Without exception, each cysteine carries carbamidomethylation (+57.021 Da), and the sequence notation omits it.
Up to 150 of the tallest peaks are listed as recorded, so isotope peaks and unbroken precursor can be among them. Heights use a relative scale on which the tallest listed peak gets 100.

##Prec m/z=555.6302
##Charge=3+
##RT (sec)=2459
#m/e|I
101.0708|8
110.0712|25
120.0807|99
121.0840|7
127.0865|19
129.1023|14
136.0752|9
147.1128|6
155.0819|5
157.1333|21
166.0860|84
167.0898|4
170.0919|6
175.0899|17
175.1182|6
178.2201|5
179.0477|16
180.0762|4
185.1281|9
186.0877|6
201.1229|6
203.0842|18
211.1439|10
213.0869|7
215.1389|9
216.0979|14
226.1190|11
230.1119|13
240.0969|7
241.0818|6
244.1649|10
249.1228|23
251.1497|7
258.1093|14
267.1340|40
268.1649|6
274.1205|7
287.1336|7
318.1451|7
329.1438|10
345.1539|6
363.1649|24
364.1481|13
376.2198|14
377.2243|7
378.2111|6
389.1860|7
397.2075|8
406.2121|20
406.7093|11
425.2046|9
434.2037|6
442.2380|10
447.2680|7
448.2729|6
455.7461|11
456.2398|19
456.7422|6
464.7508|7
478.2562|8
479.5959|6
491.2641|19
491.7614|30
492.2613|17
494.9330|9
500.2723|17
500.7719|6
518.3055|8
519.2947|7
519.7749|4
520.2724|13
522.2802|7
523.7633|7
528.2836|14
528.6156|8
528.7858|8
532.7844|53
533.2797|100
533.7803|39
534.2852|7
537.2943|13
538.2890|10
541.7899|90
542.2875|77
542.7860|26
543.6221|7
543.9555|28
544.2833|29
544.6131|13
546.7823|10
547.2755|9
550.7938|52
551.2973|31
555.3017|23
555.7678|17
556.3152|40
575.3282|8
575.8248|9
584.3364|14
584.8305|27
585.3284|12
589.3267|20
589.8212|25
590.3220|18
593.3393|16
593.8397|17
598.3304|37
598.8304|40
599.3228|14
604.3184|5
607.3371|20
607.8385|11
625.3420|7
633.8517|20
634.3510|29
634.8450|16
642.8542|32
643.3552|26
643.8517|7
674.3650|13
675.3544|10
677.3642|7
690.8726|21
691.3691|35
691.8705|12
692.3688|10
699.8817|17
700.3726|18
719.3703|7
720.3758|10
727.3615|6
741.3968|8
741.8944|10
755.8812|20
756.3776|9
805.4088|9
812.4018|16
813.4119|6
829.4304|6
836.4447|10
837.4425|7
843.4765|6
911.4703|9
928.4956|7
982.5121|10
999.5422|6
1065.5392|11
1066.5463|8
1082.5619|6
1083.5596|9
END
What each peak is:
166.09	y1
267.13	y2
836.44	y8
258.11	b2
329.14	b3
829.43	b7
928.50	b8
464.75	b8++
999.54	b9
500.27	b9++
550.79	b10++
607.34	b11++
642.85	b12++
699.88	b13++
249.12	y2-H2O
363.16	y3-H2O
364.15	y3-NH3
434.20	y4-H2O
719.37	y7-H2O
478.26	y9-H2O++
546.78	y10-H2O++
240.10	b2-H2O
241.08	b2-NH3
425.20	b4-NH3
537.29	b5-H2O
538.29	b5-NH3
674.37	b6-H2O
675.35	b6-NH3
812.40	b7-NH3
406.21	b7-H2O++
911.47	b8-NH3
455.75	b8-H2O++
456.24	b8-NH3++
982.51	b9-NH3
491.26	b9-H2O++
491.76	b9-NH3++
1082.56	b10-H2O
1083.56	b10-NH3
541.79	b10-H2O++
598.33	b11-H2O++
598.83	b11-NH3++
633.85	b12-H2O++
634.35	b12-NH3++
690.87	b13-H2O++
691.37	b13-NH3++
741.40	b14-H2O++
741.89	b14-NH3++
101.07	a1
230.11	a2
157.13	AL-CO internal
185.13	AL internal
186.09	AN internal
215.14	TI internal
216.10	NT internal
251.15	LH internal
287.13	ANT internal
110.07	imm. H
120.08	imm. F
121.08	imm. F M+1
167.09	y1 M+1
406.71	b7-H2O++ M+1
456.74	b8-NH3++ M+1
492.26	b9-NH3++ M+1
500.77	b9++ M+1
542.29	b10-H2O++ M+1
542.79	b10-H2O++ M+2
547.28	y10-H2O++ M+1
551.30	b10++ M+1
599.32	b11-NH3++ M+1
607.84	b11++ M+1
634.85	b12-NH3++ M+1
643.36	b12++ M+1
643.85	b12++ M+2
691.87	b13-NH3++ M+1
692.37	b13-NH3++ M+2
700.37	b13++ M+1
813.41	b7-NH3 M+1
837.44	y8 M+1
Likeliest peptide: QEALLHHVATIANTF (prob. 99%)
Chemical formula: C75H117N21O22 | Theoretical neutral mass: 1663.8682 Da | Error: +0.3 ppm | Backbone bonds with an ion: 10 of 14 | Termini: one end was not made by the enzyme

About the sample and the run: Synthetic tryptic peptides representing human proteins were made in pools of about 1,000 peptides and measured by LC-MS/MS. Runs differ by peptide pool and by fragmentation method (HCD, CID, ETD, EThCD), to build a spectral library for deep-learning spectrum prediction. Sample details: run type: standard; material: synthetic tryptic peptide pool. Fragmentation: HCD; instrument: Orbitrap Fusion ETD. Source: synthetic peptides.